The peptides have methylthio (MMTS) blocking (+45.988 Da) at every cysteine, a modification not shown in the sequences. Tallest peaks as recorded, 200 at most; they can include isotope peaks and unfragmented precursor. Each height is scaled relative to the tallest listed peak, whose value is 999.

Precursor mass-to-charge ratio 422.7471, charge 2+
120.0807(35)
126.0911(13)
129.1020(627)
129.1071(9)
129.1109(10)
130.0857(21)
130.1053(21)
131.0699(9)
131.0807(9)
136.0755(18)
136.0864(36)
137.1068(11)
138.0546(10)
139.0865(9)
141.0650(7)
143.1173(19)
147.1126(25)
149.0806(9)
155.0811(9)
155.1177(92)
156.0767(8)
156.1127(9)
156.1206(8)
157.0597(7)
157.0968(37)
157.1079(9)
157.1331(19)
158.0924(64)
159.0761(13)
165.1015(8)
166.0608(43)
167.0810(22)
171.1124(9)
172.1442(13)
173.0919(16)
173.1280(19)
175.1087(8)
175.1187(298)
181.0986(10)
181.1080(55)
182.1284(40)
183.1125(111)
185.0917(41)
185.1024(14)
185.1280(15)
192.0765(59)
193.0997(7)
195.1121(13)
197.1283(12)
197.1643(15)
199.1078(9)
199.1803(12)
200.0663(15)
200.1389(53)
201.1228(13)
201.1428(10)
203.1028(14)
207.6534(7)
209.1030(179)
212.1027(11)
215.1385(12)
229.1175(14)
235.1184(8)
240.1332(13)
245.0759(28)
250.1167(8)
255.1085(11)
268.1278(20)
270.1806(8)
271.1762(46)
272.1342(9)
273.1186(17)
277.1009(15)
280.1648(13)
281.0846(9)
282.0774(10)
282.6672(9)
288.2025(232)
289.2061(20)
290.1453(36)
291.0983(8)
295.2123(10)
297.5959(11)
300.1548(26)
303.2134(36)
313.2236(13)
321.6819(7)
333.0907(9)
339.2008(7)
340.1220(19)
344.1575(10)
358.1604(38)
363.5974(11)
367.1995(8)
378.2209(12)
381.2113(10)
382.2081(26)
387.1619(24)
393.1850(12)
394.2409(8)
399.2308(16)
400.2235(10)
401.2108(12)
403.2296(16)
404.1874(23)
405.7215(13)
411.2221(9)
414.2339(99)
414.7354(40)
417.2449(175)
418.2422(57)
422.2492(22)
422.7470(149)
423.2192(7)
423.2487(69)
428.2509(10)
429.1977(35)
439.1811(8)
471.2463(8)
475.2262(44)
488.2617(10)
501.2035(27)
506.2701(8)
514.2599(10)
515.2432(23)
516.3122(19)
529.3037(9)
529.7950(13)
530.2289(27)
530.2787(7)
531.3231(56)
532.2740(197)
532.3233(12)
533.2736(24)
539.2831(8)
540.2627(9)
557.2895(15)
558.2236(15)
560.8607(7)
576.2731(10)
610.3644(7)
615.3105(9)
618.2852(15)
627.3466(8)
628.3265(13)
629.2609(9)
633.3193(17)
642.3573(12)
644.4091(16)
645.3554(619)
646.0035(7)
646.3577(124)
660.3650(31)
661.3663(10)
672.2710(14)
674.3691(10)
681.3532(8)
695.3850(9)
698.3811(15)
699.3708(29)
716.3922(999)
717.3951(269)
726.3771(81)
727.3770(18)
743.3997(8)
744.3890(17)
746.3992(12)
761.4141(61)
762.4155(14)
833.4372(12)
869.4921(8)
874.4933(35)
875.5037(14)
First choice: KALDELR
Reliability: 0.99
Elemental formula: C36H65N11O12
Calculated monoisotopic mass: 843.4814 Da
Share of listed intensity explained: 58%
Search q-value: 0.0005
Protein: C2 NT-type domain-containing protein (AXG93_2884s1090, A0A176WNA3)
Position in protein: 759-765
Measured neutral mass: 843.480 Da
Stretches of unproven order: none
Fragment ions: 175.1187 y1; 288.2025 y2; 417.2449 y3; 532.2740 y4; 645.3554 y5; 716.3922 y6; 200.1389 b2; 313.2236 b3; 428.2509 b4; 557.2895 b5; 157.1079 y1-H2O; 158.0924 y1-NH3; 271.1762 y2-NH3; 399.2308 y3-H2O; 514.2599 y4-H2O; 515.2432 y4-NH3; 627.3466 y5-H2O; 628.3265 y5-NH3; 698.3811 y6-H2O; 699.3708 y6-NH3; 182.1284 b2-H2O; 183.1125 b2-NH3; 295.2123 b3-H2O; 411.2221 b4-NH3; 539.2831 b5-H2O; 540.2627 b5-NH3; 172.1442 a2; 414.2339 precursor-NH3²⁺; 422.7470 precursor²⁺; 157.1331 int. AL-CO; 185.1280 int. AL; 201.1228 int. LD-CO; 229.1175 int. LD; 245.0759 int. DE; 300.1548 int. ALD; 358.1604 int. LDE; 429.1977 int. ALDE; 471.2463 int. LDEL; 201.1428 b2 isotope; 289.2061 y2 isotope; 414.7354 precursor-NH3²⁺ isotope; 423.2487 precursor²⁺ isotope; 533.2736 y4 isotope; 646.3577 y5 isotope; 717.3951 y6 isotope

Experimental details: Species of origin: Marchantia polymorpha. Peptides were produced with trypsin as the protease. The fragmentation method was HCD, and the measurements were made on Orbitrap Exploris 480.